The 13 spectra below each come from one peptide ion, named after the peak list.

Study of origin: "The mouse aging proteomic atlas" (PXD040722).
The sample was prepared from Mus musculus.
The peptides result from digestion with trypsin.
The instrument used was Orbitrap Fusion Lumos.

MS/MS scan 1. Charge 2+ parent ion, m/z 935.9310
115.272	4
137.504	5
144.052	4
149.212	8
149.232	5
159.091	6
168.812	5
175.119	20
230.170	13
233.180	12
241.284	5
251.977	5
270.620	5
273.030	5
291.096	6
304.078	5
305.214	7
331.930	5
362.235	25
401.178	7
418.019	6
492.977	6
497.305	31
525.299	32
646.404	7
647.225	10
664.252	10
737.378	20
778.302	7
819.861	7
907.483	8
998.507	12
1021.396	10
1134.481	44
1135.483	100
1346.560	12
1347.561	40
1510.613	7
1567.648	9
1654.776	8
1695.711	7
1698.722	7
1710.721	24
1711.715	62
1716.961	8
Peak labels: 159.09 (imm(W)), 175.12 (y1), 304.08 (PC[+45.9877]G internal), 305.21 (whole tag), 362.24 (b1), 401.18 (y4-17), 497.31 (a2), 525.30 (b2), 647.23 (y6-17), 664.25 (y6), 737.38 (b4), 778.30 (y7), 907.48 (b6), 1021.40 (y9), 1134.48 (y10), 1346.56 (y12)
Assignment: [+304.2071]-GYPDIGWNPC[+45.9877]GGER
ID confidence: 90%

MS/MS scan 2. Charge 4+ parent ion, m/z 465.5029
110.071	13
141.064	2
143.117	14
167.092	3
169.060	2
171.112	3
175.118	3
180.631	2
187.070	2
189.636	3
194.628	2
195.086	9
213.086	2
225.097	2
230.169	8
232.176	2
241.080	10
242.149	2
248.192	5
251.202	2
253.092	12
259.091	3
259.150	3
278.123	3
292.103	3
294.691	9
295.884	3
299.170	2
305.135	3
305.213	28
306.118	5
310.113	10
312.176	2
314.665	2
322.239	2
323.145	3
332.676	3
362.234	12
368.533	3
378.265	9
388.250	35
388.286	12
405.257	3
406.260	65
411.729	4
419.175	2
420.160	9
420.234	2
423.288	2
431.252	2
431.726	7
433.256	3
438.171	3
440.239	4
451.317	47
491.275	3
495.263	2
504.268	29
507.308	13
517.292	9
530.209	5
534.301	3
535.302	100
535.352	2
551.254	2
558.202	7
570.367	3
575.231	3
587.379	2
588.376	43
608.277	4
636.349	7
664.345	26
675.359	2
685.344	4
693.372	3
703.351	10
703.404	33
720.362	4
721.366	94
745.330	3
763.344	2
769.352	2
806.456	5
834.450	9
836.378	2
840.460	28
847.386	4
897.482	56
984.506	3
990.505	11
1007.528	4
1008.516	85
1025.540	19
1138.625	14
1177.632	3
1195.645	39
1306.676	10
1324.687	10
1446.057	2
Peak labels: 110.07 (imm(H)), 143.12 (GL-28 internal), 167.09 (GH-28 internal), 169.06 (EG-18 internal), 171.11 (GL internal), 187.07 (EG internal), 195.09 (GH internal), 225.10 (HD-28 internal), 241.08 (EE-18 internal), 242.15 (LQ internal), 253.09 (HD internal), 259.09 (EE internal), 294.69 (y2(2+)), 299.17 (GLQ internal), 305.21 (whole tag), 310.11 (GHD internal), 323.15 (QGH internal), 378.27 (a1), 406.26 (b1), 411.73 (y4-18(2+)), 438.17 (QGHD internal), 440.24 (y5-18(2+)), 451.32 (y1), 504.27 (y6-18(2+)), 507.31 (a2), 517.29 (b2-18), 535.30 (b2), 570.37 (y2-18), 588.38 (y2), 636.35 (a3), 664.35 (b3), 693.37 (a4), 703.35 (b4-18), 703.40 (y3), 721.37 (b4), 806.46 (a5), 834.45 (b5), 840.46 (y4), 897.48 (y5), 1007.53 (y6-18), 1008.52 (y6-17), 1025.54 (y6), 1138.63 (y7), 1177.63 (y8-18), 1195.65 (y8), 1306.68 (y9-18), 1324.69 (y9)
Assignment: (tmtpro)-TEEGLQGHDHK(tmtpro)
ID confidence: 99%
Mass error: -0.3 ppm
Bonds covered: 10 of 10

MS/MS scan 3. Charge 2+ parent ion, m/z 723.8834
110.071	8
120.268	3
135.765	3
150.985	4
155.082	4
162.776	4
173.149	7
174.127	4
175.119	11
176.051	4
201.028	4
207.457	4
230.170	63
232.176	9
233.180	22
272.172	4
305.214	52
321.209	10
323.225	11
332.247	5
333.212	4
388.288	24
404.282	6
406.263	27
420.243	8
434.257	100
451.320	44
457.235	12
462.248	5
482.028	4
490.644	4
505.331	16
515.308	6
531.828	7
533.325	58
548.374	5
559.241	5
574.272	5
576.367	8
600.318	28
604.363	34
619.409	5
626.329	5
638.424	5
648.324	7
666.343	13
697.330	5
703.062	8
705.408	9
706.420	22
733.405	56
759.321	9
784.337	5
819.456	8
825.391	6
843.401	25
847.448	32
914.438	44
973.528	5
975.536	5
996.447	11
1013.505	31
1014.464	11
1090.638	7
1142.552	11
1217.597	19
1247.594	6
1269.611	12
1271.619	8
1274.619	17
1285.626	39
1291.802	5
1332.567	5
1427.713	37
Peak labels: 305.21 (whole tag), 406.26 (a1), 434.26 (b1), 451.32 (y1), 505.33 (a2), 533.33 (b2), 576.37 (a3), 600.32 (y2), 604.36 (b3), 697.33 (y3-17), 705.41 (a4), 733.41 (b4), 819.46 (a5), 825.39 (y4-18), 843.40 (y4), 847.45 (b5), 914.44 (y5), 996.45 (b6), 1013.51 (y6)
Assignment: [+304.2071]-EVAENC[+45.9877]K[+304.2071]
ID confidence: 90%

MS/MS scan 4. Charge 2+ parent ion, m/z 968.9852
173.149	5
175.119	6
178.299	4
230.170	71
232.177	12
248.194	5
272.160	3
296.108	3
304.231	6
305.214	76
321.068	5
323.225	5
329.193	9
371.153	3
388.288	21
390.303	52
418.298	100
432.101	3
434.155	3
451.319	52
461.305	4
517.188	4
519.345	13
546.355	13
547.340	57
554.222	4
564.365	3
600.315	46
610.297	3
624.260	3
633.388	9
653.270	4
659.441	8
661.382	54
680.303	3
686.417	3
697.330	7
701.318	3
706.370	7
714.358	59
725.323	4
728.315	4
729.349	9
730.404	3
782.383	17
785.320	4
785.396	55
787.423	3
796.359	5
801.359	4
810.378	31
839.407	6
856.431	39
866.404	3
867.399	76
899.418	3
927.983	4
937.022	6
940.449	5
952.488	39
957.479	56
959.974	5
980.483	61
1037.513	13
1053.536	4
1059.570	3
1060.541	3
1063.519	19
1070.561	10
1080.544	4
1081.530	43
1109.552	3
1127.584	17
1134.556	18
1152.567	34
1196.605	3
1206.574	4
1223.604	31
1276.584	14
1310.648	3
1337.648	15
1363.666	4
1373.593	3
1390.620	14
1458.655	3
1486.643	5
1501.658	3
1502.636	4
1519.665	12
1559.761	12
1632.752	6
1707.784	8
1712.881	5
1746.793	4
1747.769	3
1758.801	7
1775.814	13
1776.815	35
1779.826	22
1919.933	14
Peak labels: 272.16 (GIT internal), 305.21 (whole tag), 321.07 (NC[+45.9877]G internal), 390.30 (a1), 418.30 (b1), 434.16 (NC[+45.9877]GI internal), 451.32 (y1), 519.35 (a2), 547.34 (b2), 600.32 (y2), 633.39 (a3), 661.38 (b3), 697.33 (y3-17), 714.36 (y3), 782.38 (a4), 785.40 (y4), 810.38 (b4), 839.41 (y5-17), 856.43 (y5), 867.40 (b5), 940.45 (y6-17), 952.49 (a6), 957.48 (y6), 959.97 (precursor-18(2+)), 980.48 (b6), 1053.54 (y7-17), 1063.52 (b7-18), 1070.56 (y7), 1081.53 (b7), 1127.58 (y8), 1134.56 (b8-18), 1152.57 (b8), 1206.57 (b9-17), 1223.60 (b9), 1276.58 (y9), 1337.65 (b10), 1373.59 (y10-17), 1390.62 (y10), 1458.66 (a11), 1486.64 (b11), 1501.66 (y11-18), 1502.64 (y11-17), 1519.67 (y11)
Assignment: [+304.2071]-LENC[+45.9877]GITAANC[+45.9877]K[+304.2071]
ID confidence: 90%

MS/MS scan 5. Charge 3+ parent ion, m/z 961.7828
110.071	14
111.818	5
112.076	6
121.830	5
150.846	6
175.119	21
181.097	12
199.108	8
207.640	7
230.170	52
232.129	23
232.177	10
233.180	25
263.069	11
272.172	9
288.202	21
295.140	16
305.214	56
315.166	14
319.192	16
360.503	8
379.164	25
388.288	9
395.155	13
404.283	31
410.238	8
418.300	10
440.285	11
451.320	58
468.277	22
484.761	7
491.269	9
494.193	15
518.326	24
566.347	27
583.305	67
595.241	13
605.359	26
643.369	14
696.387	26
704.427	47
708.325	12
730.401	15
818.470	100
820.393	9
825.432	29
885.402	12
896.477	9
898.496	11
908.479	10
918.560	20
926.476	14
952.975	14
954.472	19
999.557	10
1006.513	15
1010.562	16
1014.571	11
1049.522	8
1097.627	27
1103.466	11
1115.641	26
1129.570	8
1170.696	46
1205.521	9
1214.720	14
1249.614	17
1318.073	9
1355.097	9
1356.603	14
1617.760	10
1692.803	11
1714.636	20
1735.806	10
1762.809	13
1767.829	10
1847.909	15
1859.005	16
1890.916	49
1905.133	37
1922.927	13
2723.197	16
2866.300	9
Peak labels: 305.21 (whole tag), 440.29 (a1), 451.32 (y1), 468.28 (b1), 566.35 (y2), 583.31 (b2), 605.36 (DGK[+304.2071] internal), 643.37 (y6(2+)), 696.39 (b3), 730.40 (y8(2+)), 825.43 (b4), 926.48 (a5), 954.47 (b5), 1103.47 (b6), 1170.70 (y5)
Assignment: [+304.2071]-YDLEEC[+45.9877]TC[+45.9877]ASSDGK[+304.2071]DDK[+304.2071]
ID confidence: 90%

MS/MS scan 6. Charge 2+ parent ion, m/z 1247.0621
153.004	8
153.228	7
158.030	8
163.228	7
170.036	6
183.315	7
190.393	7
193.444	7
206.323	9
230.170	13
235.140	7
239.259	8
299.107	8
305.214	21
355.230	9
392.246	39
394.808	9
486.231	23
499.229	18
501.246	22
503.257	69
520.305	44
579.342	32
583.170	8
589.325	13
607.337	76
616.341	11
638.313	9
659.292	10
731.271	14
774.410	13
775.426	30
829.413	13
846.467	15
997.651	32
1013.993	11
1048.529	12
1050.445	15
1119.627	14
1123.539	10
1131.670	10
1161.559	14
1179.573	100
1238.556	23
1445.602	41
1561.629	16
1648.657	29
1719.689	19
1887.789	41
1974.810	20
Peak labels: 305.21 (whole tag), 392.25 (b1), 486.23 (y5-17), 503.26 (y5), 520.31 (b2), 579.34 (a3), 589.33 (b3-18), 607.34 (b3), 616.34 (y6), 774.41 (y8), 775.43 (b5), 846.47 (b6), 1048.53 (b8), 1238.56 (precursor-17(2+)), 1445.60 (y15)
Assignment: [+304.2071]-SQSPAASDC[+45.9877]SSSSSSASLPSSGR
ID confidence: 90%

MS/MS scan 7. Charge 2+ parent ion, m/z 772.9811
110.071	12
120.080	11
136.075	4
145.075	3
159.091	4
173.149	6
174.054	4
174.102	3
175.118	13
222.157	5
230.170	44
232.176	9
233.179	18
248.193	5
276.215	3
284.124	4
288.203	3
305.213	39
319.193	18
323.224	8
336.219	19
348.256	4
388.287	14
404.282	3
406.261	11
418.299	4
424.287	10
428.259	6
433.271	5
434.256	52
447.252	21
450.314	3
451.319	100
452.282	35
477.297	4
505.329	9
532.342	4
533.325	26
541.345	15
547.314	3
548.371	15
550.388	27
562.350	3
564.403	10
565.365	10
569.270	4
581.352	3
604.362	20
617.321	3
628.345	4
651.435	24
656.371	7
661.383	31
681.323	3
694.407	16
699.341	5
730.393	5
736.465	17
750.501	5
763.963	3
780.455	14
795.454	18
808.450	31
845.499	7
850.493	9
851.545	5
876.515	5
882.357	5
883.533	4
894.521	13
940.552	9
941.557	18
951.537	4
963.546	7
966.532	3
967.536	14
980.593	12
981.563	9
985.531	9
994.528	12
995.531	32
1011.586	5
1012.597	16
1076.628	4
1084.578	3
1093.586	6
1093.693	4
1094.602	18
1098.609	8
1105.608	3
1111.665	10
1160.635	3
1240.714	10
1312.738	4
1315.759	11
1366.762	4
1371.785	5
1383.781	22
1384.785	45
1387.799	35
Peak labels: 120.08 (imm(F)), 305.21 (whole tag), 424.29 (a1), 451.32 (y1), 452.28 (b1), 564.40 (y2), 565.37 (b2), 651.44 (y3), 694.41 (b3), 750.50 (y4), 795.45 (b4), 851.55 (y5), 876.52 (b5-18), 894.52 (b5), 963.55 (b6-18), 980.59 (y6), 981.56 (b6), 1076.63 (b7-18)
Assignment: (tmtpro)-FIETVSLK(tmtpro)
ID confidence: 99%
Mass error: +0.4 ppm
Bonds covered: 7 of 7

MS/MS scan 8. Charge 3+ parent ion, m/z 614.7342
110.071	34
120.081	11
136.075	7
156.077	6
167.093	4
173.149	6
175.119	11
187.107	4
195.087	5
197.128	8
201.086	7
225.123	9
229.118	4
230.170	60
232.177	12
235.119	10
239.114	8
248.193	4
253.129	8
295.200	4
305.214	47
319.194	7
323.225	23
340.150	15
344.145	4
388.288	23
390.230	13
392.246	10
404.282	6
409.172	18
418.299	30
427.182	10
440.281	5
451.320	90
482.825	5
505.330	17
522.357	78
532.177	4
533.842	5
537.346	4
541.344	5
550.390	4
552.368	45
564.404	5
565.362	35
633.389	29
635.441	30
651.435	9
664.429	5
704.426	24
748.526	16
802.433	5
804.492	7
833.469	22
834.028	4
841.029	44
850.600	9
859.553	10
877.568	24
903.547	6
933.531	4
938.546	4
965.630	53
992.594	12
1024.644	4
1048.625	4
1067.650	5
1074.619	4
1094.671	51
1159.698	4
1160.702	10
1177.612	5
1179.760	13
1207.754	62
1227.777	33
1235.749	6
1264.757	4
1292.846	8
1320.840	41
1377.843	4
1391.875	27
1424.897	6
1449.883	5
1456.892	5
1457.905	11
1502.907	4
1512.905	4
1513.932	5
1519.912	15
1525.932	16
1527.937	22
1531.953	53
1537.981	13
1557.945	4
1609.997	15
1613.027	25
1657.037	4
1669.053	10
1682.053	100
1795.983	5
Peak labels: 305.21 (whole tag), 418.30 (b1), 451.32 (y1), 505.33 (y2-17), 522.36 (y2), 635.44 (y3), 748.53 (y4), 850.60 (b2), 859.55 (y5-18), 877.57 (y5), 965.63 (b3), 992.59 (y6), 1094.67 (b4), 1179.76 (a5), 1207.75 (b5), 1292.85 (a6), 1320.84 (b6), 1391.88 (b7), 1424.90 (y7)
Assignment: (tmtpro)-LK(tmtpro)DELIAK(tmtpro)
ID confidence: 99%
Mass error: +0.0 ppm
Bonds covered: 7 of 7

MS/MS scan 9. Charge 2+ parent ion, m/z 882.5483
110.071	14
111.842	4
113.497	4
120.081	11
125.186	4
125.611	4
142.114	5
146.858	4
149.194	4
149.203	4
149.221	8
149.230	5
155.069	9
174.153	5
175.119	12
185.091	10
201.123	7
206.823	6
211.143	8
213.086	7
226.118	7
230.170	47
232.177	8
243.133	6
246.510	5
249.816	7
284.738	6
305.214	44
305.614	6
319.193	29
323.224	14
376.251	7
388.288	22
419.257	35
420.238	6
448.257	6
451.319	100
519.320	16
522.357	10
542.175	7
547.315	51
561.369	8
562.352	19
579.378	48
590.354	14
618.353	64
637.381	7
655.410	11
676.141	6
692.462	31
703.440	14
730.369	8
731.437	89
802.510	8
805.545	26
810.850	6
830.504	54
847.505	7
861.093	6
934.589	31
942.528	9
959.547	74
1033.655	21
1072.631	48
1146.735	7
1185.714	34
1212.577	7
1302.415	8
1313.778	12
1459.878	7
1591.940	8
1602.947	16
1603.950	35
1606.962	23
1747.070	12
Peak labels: 243.13 (EL internal), 305.21 (whole tag), 419.26 (b1), 451.32 (y1), 519.32 (a2), 547.32 (b2), 561.37 (y2-18), 562.35 (y2-17), 579.38 (y2), 590.35 (a3), 618.35 (b3), 692.46 (y3), 703.44 (a4), 731.44 (b4), 802.51 (a5), 805.55 (y4), 830.50 (b5), 934.59 (y5), 942.53 (b6-17), 959.55 (b6), 1033.66 (y6), 1072.63 (b7), 1146.74 (y7), 1185.71 (b8), 1313.78 (b9)
Assignment: (tmtpro)-NQALVELLQK(tmtpro)
ID confidence: 99%
Mass error: +1.0 ppm
Bonds covered: 9 of 9

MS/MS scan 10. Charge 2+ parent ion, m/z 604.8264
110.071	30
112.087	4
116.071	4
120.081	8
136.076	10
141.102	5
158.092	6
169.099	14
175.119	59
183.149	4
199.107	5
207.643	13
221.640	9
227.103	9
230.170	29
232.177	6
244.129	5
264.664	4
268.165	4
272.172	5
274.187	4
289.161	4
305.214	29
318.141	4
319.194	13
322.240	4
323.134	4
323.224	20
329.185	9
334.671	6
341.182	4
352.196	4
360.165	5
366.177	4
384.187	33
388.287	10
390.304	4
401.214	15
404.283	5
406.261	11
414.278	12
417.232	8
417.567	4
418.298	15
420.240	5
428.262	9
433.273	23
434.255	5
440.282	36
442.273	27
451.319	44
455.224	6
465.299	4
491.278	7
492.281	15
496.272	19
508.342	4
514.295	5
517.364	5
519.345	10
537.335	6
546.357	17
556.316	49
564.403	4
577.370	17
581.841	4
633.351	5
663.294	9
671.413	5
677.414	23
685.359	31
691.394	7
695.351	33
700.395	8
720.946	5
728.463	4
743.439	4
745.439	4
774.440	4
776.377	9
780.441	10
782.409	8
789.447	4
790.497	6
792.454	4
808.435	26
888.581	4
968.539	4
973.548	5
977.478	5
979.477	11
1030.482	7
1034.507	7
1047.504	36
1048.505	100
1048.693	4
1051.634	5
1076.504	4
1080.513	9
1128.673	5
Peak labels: 112.09 (imm(R-17)), 158.09 (y1-17), 175.12 (y1), 305.21 (whole tag), 384.19 (y3-17), 401.21 (y3), 433.27 (b1), 514.30 (y4), 546.36 (b2), 663.29 (y5), 695.35 (b3), 776.38 (y6), 780.44 (a4), 808.44 (b4)
Assignment: [+304.2071]-QIC[+45.9877]LPER
ID confidence: 90%

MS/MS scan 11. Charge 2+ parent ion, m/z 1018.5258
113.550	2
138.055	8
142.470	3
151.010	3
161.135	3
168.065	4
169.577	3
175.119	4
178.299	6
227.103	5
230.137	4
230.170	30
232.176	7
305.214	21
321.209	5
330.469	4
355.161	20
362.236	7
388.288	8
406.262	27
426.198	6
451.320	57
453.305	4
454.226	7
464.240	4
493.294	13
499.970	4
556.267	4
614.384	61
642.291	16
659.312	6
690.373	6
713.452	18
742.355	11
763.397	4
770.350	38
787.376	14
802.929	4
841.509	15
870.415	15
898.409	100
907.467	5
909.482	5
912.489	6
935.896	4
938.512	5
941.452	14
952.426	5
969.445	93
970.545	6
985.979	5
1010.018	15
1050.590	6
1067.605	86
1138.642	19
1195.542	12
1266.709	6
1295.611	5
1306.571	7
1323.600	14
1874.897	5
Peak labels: 227.10 (PE internal), 305.21 (whole tag), 355.16 (PEQ internal), 406.26 (b1), 426.20 (QAPE internal), 451.32 (y1), 454.23 (PEQV internal), 493.29 (b2), 614.38 (y2), 642.29 (b3), 713.45 (y3), 742.36 (a4), 770.35 (b4), 841.51 (y4), 870.42 (a5), 898.41 (b5), 941.45 (a6), 952.43 (b6-17), 969.45 (b6), 970.55 (y5), 1010.02 (precursor-17(2+)), 1067.61 (y6), 1138.64 (y7), 1195.54 (b8), 1266.71 (y8), 1295.61 (a9), 1306.57 (b9-17), 1323.60 (b9)
Assignment: [+304.2071]-TSC[+45.9877]QQAPEQVYK[+304.2071]
ID confidence: 90%

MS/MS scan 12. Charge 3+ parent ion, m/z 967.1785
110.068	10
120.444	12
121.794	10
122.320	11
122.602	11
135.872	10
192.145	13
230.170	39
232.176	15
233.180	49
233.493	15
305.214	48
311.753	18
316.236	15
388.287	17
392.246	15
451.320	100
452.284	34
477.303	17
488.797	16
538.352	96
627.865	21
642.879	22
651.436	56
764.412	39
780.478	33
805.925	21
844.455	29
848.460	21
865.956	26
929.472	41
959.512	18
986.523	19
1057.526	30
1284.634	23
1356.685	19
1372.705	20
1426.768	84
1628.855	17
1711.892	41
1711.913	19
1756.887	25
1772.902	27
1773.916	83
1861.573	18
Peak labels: 305.21 (whole tag), 392.25 (b1), 451.32 (y1), 477.30 (b3(2+)), 538.35 (y2), 627.87 (b6(2+)), 651.44 (y3), 764.41 (b9(2+)), 780.48 (y4), 805.93 (b10-18(2+)), 929.47 (y5), 1057.53 (y6), 1372.71 (y9), 1426.77 (b8), 1628.86 (b10), 1711.89 (b11-18)
Assignment: [+304.2071]-SK[+304.2071]EATEGDTTTLQC[+45.9877]ELSK[+304.2071]
ID confidence: 90%

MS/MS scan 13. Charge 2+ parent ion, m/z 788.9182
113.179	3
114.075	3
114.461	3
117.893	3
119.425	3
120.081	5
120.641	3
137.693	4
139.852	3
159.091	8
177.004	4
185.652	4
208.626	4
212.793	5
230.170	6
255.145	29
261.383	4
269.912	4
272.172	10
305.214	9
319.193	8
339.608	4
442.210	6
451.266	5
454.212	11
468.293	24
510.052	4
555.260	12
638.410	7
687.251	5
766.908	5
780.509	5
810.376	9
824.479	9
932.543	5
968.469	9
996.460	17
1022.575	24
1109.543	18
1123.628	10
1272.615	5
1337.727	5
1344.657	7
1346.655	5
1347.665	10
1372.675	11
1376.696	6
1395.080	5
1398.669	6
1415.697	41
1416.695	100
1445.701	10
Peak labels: 159.09 (imm(W)), 255.15 (y2-17), 272.17 (y2), 305.21 (whole tag), 442.21 (PTGW internal), 451.27 (y4-17), 454.21 (b1), 468.29 (y4), 555.26 (b2), 810.38 (b5), 824.48 (y7), 968.47 (a6), 996.46 (b6), 1022.58 (y9), 1109.54 (b7), 1123.63 (y10)
Assignment: [+304.2071]-C[+45.9877]TPTGWIPVPR
ID confidence: 90%